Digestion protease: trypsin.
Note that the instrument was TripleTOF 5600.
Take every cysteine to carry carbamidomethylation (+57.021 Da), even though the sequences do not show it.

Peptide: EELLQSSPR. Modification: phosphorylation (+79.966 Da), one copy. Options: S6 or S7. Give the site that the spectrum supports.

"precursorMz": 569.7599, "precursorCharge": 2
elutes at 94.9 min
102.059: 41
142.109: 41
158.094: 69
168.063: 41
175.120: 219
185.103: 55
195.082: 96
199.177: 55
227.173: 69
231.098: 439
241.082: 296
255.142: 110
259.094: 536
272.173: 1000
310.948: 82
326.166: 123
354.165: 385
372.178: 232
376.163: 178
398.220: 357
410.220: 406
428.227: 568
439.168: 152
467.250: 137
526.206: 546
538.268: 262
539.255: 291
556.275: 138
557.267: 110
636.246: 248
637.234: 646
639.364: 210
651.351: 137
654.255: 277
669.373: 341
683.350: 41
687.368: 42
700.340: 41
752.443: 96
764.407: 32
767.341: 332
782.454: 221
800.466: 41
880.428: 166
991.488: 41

The observation of y(3) at 439.168 and b(6) at 700.340 is consistent with S7 and inconsistent with S6. It is on S7, making the peptide EELLQSS(+79.97)PR.

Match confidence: firm
Matched peaks: {"272.17": "y(2)", "637.23": "y(5)-NH3", "428.23": "y(4)-H3PO4", "526.21": "y(4)", "259.09": "b(2)", "231.10": "a(2)", "354.17": "b(3)-H2O", "669.37": "y(6)-H3PO4", "767.34": "y(6)", "241.08": "b(2)-H2O", "654.26": "y(5)", "636.25": "y(5)-H2O", "372.18": "b(3)", "782.45": "y(7)-H3PO4", "175.12": "y(1)", "880.43": "y(7)", "439.17": "y(3)", "556.28": "y(5)-H3PO4", "467.25": "b(4)-H2O", "255.14": "y(2)-NH3", "158.09": "y(1)-NH3", "700.34": "b(6)"}